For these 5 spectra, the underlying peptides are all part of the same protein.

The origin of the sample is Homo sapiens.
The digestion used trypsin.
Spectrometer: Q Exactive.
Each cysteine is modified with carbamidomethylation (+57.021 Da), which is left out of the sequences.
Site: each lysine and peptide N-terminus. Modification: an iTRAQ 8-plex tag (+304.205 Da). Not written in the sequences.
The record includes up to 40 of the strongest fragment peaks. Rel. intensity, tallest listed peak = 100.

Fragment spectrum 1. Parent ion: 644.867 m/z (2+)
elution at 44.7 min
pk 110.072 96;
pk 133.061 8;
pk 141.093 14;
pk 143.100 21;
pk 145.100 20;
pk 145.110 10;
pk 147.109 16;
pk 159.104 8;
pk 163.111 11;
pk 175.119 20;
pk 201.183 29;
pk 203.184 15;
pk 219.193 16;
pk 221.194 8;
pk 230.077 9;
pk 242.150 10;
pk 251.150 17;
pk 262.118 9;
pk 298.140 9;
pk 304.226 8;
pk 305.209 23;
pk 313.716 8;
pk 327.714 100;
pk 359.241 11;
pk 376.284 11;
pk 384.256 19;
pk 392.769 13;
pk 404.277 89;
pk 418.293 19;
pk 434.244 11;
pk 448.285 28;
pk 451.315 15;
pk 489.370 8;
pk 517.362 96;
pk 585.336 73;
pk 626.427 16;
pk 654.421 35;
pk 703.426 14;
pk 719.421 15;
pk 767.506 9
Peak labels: 110.072 -> H immonium, 133.061 -> y1, 230.077 -> y2-NH3, 242.150 -> LQ internal, 251.150 -> IH internal, 262.118 -> FN internal, 305.209 -> cleaved tag, 376.284 -> a1, 384.256 -> b4^2+, 404.277 -> b1, 448.285 -> b5^2+, 489.370 -> a2, 517.362 -> b2, 626.427 -> a3, 654.421 -> b3, 767.506 -> b4
Candidates, best first:
  VIHLQFNN (prob. 99%)

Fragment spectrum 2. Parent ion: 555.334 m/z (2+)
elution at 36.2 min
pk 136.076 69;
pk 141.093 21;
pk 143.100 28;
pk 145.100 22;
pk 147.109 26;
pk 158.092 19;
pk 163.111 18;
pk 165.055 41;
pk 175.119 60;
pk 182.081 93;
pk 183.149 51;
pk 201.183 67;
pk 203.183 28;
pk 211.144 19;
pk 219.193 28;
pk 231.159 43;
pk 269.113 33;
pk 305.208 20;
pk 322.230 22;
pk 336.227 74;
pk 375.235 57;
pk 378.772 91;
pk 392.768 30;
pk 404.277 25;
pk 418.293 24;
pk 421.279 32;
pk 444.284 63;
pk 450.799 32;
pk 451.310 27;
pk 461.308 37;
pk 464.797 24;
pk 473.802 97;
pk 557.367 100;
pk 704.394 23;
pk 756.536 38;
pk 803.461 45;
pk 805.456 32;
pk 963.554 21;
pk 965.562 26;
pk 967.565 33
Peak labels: 136.076 -> Y immonium, 182.081 -> y1, 269.113 -> y2, 392.768 -> b4^2+, 421.279 -> b5^2+, 461.308 -> b1, 464.797 -> b6^2+, 557.367 -> b2-NH3
Candidates, best first:
  RLPIGSY (prob. 95%)

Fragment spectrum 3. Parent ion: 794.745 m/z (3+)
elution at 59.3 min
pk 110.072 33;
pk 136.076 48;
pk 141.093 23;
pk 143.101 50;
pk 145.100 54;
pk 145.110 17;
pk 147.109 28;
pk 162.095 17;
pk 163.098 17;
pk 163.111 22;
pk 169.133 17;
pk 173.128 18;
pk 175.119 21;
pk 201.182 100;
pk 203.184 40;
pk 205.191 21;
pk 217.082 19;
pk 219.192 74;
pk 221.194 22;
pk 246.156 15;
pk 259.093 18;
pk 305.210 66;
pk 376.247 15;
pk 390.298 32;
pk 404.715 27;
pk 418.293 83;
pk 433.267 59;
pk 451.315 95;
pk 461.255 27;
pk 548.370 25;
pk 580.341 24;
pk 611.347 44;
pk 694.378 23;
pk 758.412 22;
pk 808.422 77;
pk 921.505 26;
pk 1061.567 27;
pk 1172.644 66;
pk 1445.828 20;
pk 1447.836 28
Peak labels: 305.210 -> cleaved tag, 433.267 -> b1, 451.315 -> y1, 580.341 -> b2, 611.347 -> y2, 694.378 -> b3, 758.412 -> y3, 808.422 -> b4, 921.505 -> b5, 1061.567 -> b7-H2O
Candidates, best first:
  QFNNIASITDDTFCK (prob. 99%)

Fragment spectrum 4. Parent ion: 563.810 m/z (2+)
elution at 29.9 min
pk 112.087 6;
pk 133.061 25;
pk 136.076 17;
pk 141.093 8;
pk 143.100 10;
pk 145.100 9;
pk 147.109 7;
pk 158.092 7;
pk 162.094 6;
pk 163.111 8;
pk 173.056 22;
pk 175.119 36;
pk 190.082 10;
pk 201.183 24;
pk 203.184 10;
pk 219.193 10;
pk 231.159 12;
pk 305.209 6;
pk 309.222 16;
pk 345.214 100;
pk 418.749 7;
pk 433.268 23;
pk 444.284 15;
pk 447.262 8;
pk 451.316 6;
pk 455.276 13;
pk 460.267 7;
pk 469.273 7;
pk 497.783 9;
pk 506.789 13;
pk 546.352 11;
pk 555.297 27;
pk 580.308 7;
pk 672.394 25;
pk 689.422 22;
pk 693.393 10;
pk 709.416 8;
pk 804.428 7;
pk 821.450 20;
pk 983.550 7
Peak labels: 112.087 -> R-NH3 immonium, 133.061 -> y1, 173.056 -> y2-NH3, 190.082 -> y2, 305.209 -> cleaved tag, 418.749 -> b4^2+, 460.267 -> b5-H2O^2+, 469.273 -> b5^2+, 497.783 -> b6^2+, 555.297 -> p-NH3^2+, 672.394 -> b3-NH3, 689.422 -> b3
Candidates, best first:
  RLDFTGN (prob. 95%)

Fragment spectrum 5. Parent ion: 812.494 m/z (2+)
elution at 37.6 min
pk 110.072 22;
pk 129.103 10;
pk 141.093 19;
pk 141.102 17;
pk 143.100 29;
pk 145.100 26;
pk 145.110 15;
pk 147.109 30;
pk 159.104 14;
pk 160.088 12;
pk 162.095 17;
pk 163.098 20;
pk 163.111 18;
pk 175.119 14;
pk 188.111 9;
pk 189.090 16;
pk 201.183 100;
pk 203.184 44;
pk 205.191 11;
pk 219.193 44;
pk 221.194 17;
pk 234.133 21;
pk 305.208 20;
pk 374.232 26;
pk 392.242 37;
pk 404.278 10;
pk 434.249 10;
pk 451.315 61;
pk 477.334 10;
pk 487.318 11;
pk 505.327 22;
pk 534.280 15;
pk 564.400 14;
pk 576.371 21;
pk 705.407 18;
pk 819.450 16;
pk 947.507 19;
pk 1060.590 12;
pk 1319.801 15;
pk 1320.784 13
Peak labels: 392.242 -> b1, 451.315 -> y1, 477.334 -> a2, 487.318 -> b2-H2O, 505.327 -> b2, 564.400 -> y2, 705.407 -> b4, 819.450 -> b5, 947.507 -> b6, 1060.590 -> b7
Candidates, best first:
  SLAENQLLK (prob. 99%)

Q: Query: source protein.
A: Mimecan (OGN, P20774).

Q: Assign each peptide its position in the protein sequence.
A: RLDFTGN (147-153), SLAENQLLK (173-181), VIHLQFNN (238-245), QFNNIASITDDTFCK (242-256), RLPIGSY (291-297).

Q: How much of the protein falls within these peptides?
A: The peptides include 42 of the 298 residues of the protein (14%).